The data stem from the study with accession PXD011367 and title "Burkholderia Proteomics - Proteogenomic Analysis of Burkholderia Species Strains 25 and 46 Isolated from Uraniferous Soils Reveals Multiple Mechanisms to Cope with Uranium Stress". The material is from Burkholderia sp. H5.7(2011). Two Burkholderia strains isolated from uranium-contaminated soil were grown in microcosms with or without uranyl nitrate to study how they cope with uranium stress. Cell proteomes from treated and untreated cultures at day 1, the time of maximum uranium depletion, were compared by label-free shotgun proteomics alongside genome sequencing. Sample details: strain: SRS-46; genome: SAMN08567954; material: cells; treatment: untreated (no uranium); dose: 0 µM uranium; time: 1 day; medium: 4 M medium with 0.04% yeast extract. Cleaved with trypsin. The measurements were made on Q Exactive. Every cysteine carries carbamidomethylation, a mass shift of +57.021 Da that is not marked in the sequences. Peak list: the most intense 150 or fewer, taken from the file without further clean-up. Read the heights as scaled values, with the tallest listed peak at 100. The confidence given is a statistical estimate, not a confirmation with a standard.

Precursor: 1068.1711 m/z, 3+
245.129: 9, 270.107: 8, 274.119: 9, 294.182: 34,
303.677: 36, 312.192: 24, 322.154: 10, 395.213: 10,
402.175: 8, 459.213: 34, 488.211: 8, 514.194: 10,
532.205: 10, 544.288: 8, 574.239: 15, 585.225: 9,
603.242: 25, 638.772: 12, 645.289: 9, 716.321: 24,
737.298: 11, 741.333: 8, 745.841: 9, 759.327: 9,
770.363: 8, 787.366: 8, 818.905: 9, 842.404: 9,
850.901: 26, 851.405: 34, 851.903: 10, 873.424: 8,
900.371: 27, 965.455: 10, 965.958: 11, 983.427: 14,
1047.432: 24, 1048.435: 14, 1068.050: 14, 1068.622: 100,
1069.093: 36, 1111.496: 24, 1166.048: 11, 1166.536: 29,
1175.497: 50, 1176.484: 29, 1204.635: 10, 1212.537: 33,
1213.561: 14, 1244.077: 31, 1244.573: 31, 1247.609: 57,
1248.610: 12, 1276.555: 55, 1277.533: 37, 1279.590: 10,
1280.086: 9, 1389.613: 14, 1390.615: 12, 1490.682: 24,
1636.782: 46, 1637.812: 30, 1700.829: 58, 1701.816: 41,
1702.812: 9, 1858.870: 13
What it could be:
#1 IDDGPFAGVSWQASAPLTLTGAFYYDHM(ox)R (99%)
PTMs: oxidation on M28; Chemical formula: C146H208N36O44S; Theoretical neutral mass: 3201.4866 Da; Precursor mass error: +1.5 ppm; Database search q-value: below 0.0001; From protein: Porin (WI38_18550, A0A102LIR4); Protein positions: 280-308; Measured neutral mass: 3201.491 Da; Order taken from the database: I1-F6, G8-V9, S10-Q12, S14-A15, P16-L17, G21-A22, M28-R29
Ion assignments:
* 245.129 = PF internal
* 270.107 = DGP internal
* 274.119 = SW internal
* 294.182 = PLT-H2O internal
* 312.192 = PLT internal
* 322.154 = y(2)
* 395.213 = y(3)-CH4SO
* 402.175 = SWQ internal
* 459.213 = y(3)
* 574.239 = y(4)
* 638.772 = y(10)++
* 645.289 = b(6)
* 716.321 = b(7)
* 737.298 = y(5)
* 745.841 = y(12)++
* 818.905 = y(14)-CH4SO++
* 842.404 = y(14)-NH3++
* 850.901 = y(14)++
* 851.405 = y(14)++ iso1
* 851.903 = y(14)++ iso2
* 900.371 = y(6)
* 965.455 = y(17)++
* 965.958 = y(17)++ iso1
* 1047.432 = y(7)
* 1048.435 = y(7) iso1
* 1111.496 = y(9)-CH4SO
* 1166.048 = y(20)++
* 1175.497 = y(9)
* 1212.537 = y(10)-CH4SO
* 1244.077 = y(22)++
* 1244.573 = y(22)++ iso1
* 1247.609 = y(23)-CH4SO++
* 1276.555 = y(10)
* 1279.590 = y(23)++
* 1280.086 = y(23)++ iso1
* 1389.613 = y(11)
* 1390.615 = y(11) iso1
* 1490.682 = y(12)
* 1700.829 = y(14)
* 1858.870 = y(16)